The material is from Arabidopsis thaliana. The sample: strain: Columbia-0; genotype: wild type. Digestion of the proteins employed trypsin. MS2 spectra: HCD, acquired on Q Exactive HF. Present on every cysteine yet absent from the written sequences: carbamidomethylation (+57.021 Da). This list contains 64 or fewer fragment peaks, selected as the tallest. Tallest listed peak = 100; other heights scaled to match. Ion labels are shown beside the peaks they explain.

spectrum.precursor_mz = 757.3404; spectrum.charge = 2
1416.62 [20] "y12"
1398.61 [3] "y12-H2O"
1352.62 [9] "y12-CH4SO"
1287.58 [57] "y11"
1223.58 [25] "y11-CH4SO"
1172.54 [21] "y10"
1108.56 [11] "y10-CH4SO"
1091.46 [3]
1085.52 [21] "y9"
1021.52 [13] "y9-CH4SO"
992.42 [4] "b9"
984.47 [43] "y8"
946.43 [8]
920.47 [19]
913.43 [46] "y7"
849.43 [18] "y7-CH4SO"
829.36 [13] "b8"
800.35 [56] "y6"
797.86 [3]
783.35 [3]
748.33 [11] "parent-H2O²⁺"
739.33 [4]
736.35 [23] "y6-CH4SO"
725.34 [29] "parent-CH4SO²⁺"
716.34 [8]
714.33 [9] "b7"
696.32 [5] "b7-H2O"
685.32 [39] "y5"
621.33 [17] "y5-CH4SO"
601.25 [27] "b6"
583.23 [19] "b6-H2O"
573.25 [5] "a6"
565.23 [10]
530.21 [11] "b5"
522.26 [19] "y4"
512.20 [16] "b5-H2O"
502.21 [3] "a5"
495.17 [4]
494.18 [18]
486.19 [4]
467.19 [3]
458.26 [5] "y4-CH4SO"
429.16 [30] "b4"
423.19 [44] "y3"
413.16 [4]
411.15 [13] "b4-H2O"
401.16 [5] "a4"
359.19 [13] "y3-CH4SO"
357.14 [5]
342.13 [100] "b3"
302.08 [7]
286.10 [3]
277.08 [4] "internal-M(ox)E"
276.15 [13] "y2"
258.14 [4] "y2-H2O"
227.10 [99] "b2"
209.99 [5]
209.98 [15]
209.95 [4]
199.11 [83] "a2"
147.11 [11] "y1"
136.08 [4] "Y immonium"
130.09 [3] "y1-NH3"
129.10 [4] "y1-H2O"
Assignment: PEDSTAIDYVM(ox)EK
Estimated confidence: 0.99
Molecular formula: C64H100N14O26S; Mass error: +0.6 ppm; Share of listed intensity explained: 89%; Backbone bonds with an ion: 12 of 12; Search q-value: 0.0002; Order not shown by the fragments: none